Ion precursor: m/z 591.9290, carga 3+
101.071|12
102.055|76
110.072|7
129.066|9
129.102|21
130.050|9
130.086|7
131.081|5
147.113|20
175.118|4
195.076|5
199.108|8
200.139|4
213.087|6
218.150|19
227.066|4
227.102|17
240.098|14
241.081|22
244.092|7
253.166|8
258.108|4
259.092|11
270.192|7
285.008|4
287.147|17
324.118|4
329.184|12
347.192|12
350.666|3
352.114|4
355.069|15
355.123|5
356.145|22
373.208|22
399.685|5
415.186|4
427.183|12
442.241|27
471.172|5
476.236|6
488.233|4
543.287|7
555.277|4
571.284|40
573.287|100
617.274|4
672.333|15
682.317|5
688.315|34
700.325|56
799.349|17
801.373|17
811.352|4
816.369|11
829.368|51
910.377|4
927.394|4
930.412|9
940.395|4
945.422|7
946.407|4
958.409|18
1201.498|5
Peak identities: 147.113 y1 +K, 218.150 y2 +A, 347.192 y3 +E, 476.236 y4 +E, 573.287 y5 +P, 287.147 y5^2, 688.315 y6 +D, 816.369 y7 +Q, 945.422 y8 +E, 270.192 b2 +LR, 442.241 b4 +GD, 571.284 b5 +E, 700.325 b6 +E, 350.666 b6^2, 829.368 b7 +E, 415.186 b7^2, 958.409 b8 +E, 1201.498 b10 +QD, 129.102 y1-H2O, 130.086 y1-NH3, 200.139 y2-H2O, 329.184 y3-H2O, 555.277 y5-H2O, 799.349 y7-NH3, 399.685 y7-H2O^2, 253.166 b2-NH3, 682.317 b6-H2O, 811.352 b7-H2O, 940.395 b8-H2O, 543.287 a5, 672.333 a6, 801.373 a7, 930.412 a8, 199.108 internal PE-CO, 213.087 internal DP, 227.102 internal PE, 240.098 internal EQ-H2O, 241.081 internal EE-H2O, 244.092 internal QD, 258.108 internal EQ, 259.092 internal EE, 356.145 internal PEE, 427.183 internal PEEA, 471.172 internal DPEE, 101.071 immonium Q, 102.055 immonium E
Ranked matches:
  LRGDEEEEQDPEEAK (confidence 99%)
PTMs: none
Mass error: -2.8 ppm
Intensity explained: 87%
Backbone bonds with an ion: 12 of 14
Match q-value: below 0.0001
Protein's organism: Drosophila melanogaster

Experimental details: Species sampled: Drosophila melanogaster. Cleaved with trypsin. Acquired on Q Exactive with HCD.